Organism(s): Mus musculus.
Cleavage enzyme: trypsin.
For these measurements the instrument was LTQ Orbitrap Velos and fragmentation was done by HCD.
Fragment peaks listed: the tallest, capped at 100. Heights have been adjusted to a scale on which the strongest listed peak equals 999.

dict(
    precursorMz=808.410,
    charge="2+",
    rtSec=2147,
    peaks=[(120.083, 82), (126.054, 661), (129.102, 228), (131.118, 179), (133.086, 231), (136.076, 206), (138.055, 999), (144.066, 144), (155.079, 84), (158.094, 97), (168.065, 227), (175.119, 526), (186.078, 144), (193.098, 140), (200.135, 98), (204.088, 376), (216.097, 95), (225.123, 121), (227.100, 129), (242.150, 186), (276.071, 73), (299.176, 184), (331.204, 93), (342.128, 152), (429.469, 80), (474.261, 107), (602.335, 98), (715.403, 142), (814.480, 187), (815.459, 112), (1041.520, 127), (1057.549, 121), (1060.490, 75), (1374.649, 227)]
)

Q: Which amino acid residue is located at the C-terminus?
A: Arginine, i.e. R.

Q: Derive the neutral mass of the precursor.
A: Neutral mass = 2 × (m/z − 1.00728) = 1614.805 Da.

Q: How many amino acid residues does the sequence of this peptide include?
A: 14 residues.

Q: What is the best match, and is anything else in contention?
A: {"LQGMEQDVLQAIDR": "99%"}

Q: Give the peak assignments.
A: 175.119: y(1) | 1374.649: y(12) | 814.480: y(7) | 242.150: b(2) | 299.176: b(3) | 715.403: y(6) | 225.123: b(2)-NH3 | 1057.549: y(9) | 474.261: y(4) | 602.335: y(5) | 158.094: y(1)-NH3

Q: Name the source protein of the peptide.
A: NCK-interacting protein with SH3 domain (Nckipsd, Q9ESJ4), residues 56 to 69.

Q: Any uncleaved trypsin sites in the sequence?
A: No missed cleavages.

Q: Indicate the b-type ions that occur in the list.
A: b2 and b3.

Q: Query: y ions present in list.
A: y1, y4, y5, y6, y7, y9 and y12.